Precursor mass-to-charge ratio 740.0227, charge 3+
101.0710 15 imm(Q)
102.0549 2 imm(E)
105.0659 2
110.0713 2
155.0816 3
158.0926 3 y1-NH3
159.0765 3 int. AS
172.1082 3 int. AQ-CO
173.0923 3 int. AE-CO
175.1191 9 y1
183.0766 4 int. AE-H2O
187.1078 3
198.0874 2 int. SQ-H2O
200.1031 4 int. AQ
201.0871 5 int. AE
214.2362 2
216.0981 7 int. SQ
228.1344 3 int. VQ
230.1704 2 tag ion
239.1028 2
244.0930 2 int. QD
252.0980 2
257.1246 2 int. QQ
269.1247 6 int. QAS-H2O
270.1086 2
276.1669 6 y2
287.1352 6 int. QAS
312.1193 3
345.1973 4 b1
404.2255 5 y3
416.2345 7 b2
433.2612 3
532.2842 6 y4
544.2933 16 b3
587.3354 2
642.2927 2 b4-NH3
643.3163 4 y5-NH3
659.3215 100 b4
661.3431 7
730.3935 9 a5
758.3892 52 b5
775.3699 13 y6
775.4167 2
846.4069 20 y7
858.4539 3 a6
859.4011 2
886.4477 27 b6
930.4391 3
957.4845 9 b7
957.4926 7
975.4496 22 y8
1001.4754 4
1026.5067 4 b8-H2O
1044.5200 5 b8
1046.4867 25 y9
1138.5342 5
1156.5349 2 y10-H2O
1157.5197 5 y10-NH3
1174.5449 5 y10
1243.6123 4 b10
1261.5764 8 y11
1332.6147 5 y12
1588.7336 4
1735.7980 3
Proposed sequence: (tmt)-DAQDVQASQAEADQQQTR, 0.99
Molecular formula: C85[13C]4H145N28[15N]O37
Calculated mass: 2217.0461 Da
Precursor error: +0.1 ppm
Intensity explained: 88%
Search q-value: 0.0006
Organism: Homo sapiens
Order not fixed by the main ion series: D13-Q14

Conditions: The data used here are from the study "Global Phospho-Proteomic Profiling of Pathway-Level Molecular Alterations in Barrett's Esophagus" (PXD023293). The sample was obtained from Homo sapiens. Recorded for this sample: material: esophageal biopsy; multiplexed: Barrett's esophagus, paired adjacent normal and non-Barrett's control biopsies. Digested with trypsin. Which instrument? Q Exactive HF-X. Multiply charged fragments may be listed at their singly charged m/z, since the data were charge-deconvoluted.